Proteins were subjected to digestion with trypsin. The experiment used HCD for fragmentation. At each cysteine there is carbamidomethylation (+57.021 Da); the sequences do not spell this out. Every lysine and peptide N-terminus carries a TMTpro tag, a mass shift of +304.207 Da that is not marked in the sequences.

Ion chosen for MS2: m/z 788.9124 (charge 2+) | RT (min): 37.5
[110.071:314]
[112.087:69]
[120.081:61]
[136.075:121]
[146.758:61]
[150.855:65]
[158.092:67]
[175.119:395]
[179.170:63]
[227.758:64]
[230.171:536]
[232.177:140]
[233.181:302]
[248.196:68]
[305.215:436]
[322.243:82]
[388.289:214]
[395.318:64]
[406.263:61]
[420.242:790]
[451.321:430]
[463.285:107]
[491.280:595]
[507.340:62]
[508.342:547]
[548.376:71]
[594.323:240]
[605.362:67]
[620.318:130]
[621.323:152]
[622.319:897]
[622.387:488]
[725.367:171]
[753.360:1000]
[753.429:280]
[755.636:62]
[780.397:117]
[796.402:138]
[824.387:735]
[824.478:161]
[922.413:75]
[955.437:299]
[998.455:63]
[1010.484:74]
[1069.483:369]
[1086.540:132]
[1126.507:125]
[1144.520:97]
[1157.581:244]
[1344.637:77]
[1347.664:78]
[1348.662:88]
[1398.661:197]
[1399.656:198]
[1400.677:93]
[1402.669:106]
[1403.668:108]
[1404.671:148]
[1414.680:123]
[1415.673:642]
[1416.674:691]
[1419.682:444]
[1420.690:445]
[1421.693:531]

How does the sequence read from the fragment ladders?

The neutral mass calculated from the precursor m/z 788.9124 and charge 2+ is 1575.810 Da.

Stepping through the y ions from the C-terminus, beginning from water plus a proton (19.018):
y1 451.321: +432.303 = K(+304.21)
y2 508.342: +57.021 = G
y3 622.387: +114.045 = N
y4 753.429: +131.042 = M
y ion 1086.540: +333.111 = possibly M(+15.99) + W (order not shown)
y ion 1157.581: +71.041 = A
Step from the final y ion to the whole peptide (MH+): 419.24 = D with the terminal +304.21

b ions in order from the N-terminus, measured from a proton (1.007):
b1 420.242: +419.235 = D with the terminal +304.21
b2 491.280: +71.038 = A
b3 622.319: +131.039 = M
b4 753.360: +131.041 = M
b6 955.437: +202.077 = possibly A + M, or D + S, or T + T (order not shown)
b7 1069.483: +114.046 = N
b8 1126.507: +57.024 = G
From the end of the b ladder to the whole peptide (MH+, less water): 432.30 = K(+304.21)

Between the cleavages of b 753.360 and y 753.429, by the precursor mass: 71.04 = A

Result: DAMMAMNGK, 1575.807 Da (calculated).

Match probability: 0.99
Interpreted peaks: 753.360 -> b4+ | 622.319 -> b3+ | 420.242 -> b1+ | 491.280 -> b2+ | 508.342 -> y2+ | 622.387 -> y3+ | 305.215 -> tag ion | 451.321 -> y1+ | 1069.483 -> b7+ | 955.437 -> b6+ | 753.429 -> y4+ | 1157.581 -> y8+ | 594.323 -> a3+ | 725.367 -> a4+ | 1086.540 -> y7+ | 1126.507 -> b8+ | 780.397 -> precursor-NH3++ | 463.285 -> a2+ | 605.362 -> y3-NH3+